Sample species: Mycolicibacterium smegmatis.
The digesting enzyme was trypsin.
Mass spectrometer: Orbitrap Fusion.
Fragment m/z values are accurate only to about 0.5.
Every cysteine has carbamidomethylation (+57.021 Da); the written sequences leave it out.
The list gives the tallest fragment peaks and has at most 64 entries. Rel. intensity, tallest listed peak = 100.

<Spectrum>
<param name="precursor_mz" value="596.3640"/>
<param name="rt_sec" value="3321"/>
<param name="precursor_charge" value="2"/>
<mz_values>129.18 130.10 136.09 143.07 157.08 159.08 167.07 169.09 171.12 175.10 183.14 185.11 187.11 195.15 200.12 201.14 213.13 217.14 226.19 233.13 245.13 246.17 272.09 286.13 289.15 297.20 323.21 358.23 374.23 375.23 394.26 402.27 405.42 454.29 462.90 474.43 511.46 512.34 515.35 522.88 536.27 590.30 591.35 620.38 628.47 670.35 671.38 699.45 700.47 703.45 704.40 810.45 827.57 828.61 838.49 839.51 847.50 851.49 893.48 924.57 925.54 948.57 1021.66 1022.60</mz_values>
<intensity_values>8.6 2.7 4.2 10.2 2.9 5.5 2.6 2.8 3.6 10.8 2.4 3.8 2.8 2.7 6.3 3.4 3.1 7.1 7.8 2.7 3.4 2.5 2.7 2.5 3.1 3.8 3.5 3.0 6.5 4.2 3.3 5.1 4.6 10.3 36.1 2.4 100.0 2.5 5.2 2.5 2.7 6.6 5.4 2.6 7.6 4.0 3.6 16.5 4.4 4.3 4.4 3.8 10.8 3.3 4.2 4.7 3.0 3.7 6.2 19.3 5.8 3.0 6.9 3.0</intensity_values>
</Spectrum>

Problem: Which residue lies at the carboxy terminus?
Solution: The residue is arginine (R).

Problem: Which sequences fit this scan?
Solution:
1) AVPPQALLINR, probability 99%

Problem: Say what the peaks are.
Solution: 175.10 y1 | 289.15 y2 | 402.27 y3 | 515.35 y4 | 628.47 y5 | 699.45 y6 | 827.57 y7 | 924.57 y8 | 462.90 y8^2 | 1021.66 y9 | 511.46 y9^2 | 171.12 b2 | 143.07 a2 | 700.47 y6 13C | 828.61 y7 13C | 925.54 y8 13C | 1022.60 y9 13C

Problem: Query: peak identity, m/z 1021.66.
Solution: Assignment for m/z 1021.66: y9, i.e. the last 9 residues (PPQALLINR), charge 1+.

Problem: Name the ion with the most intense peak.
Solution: What appears at m/z 511.46 is y9^2, namely the last 9 residues (PPQALLINR), charge 2+.